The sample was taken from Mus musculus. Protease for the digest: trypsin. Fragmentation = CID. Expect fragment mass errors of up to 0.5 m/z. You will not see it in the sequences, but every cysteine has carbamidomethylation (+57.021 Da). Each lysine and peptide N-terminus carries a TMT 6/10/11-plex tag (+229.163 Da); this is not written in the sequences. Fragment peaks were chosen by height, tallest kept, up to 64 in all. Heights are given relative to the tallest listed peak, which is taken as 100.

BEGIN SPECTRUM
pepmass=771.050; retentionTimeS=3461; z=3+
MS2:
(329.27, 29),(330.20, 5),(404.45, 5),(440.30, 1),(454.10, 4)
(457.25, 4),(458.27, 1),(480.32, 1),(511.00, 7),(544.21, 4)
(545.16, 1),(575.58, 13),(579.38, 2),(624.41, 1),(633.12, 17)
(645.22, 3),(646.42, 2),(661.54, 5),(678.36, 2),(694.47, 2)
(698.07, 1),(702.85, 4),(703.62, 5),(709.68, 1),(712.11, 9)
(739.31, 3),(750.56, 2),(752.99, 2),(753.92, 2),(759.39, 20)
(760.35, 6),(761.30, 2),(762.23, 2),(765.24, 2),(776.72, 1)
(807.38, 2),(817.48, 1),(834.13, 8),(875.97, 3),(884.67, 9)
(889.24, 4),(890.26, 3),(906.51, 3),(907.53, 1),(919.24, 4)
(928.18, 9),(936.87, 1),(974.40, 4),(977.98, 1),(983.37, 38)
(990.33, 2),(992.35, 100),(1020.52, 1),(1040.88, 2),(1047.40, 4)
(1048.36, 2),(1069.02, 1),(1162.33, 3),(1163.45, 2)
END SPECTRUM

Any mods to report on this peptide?
None to report.

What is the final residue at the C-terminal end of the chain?
The residue is arginine (R).

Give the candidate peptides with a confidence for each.
LHVVEVNEDGTEDTSQPGR (high)

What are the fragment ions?
m/z 329.27: y3
m/z 457.25: y4
m/z 544.21: y5
m/z 645.22: y6
m/z 889.24: y8
m/z 1047.40: y10
m/z 1162.33: y11
m/z 752.99: y14^2
m/z 678.36: b4
m/z 906.51: b6
m/z 575.58: b8^2
m/z 633.12: b9^2
m/z 712.11: b11^2
m/z 834.13: b13^2
m/z 884.67: b14^2
m/z 928.18: b15^2
m/z 992.35: b16^2
m/z 983.37: b16-H2O^2 or b16-NH3^2
m/z 458.27: y4 iso1
m/z 545.16: y5 iso1
m/z 890.26: y8 iso1
m/z 907.53: b6 iso1
m/z 1048.36: y10 iso1
m/z 1163.45: y11 iso1

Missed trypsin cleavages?
Count: 0.